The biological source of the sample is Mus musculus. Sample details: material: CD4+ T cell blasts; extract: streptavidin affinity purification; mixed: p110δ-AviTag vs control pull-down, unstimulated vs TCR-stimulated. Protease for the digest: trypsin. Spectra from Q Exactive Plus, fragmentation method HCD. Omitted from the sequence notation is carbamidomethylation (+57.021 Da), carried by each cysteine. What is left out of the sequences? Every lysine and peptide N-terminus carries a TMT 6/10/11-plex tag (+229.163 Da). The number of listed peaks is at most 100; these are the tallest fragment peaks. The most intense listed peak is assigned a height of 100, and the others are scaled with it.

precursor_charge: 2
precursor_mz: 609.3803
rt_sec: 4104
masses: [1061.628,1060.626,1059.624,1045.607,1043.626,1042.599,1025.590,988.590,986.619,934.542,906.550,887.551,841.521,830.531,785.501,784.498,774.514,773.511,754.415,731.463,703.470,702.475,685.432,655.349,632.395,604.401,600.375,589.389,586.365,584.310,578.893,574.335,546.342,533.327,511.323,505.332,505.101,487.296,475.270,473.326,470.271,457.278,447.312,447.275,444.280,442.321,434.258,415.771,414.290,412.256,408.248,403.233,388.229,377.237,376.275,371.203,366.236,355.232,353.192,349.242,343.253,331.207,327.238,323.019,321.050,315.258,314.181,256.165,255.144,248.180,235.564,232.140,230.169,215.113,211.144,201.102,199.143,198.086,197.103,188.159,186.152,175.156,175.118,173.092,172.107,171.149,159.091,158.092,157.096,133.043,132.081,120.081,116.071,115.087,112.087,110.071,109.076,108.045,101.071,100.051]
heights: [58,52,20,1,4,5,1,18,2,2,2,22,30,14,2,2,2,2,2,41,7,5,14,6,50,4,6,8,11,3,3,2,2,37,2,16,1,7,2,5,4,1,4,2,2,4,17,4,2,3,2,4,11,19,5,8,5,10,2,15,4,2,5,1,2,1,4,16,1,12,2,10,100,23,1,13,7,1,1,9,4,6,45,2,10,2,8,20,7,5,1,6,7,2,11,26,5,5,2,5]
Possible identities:
1) FGVVVVGVGR 0.99
Modified residues: only the fixed ones
Formula: C54[13C]4H97N14[15N]O13
Precursor mass error: -2.8 ppm
Cleavages seen: 9 of 9
From protein: Biliverdin reductase A (Blvra, Q9CY64)
Observed mass: 1216.746 Da
Order not shown by the fragments: none
Annotated peaks: y1 175.118 | y2 232.140 | y3 331.207 | y4 388.229 | y5 487.296 | y6 586.365 | y7 685.432 | y8 784.498 | y9 841.521 | b1 377.237 | b2 434.258 | b3 533.327 | b4 632.395 | b5 731.463 | b6 830.531 | b7 887.551 | b8 986.619 | y1-NH3 158.092 | y2-NH3 215.113 | y3-NH3 314.181 | y4-NH3 371.203 | y5-NH3 470.271 | a1 349.242 | a3 505.332 | a4 604.401 | a5 703.470 | precursor-H2O++ 600.375 | int. GV 157.096 | int. VV-CO 171.149 | int. VV 199.143 | int. GVV 256.165 | int. GVVV 355.232 | imm(R-NH3) 112.087 | imm(F) 120.081 | cleaved tag 230.169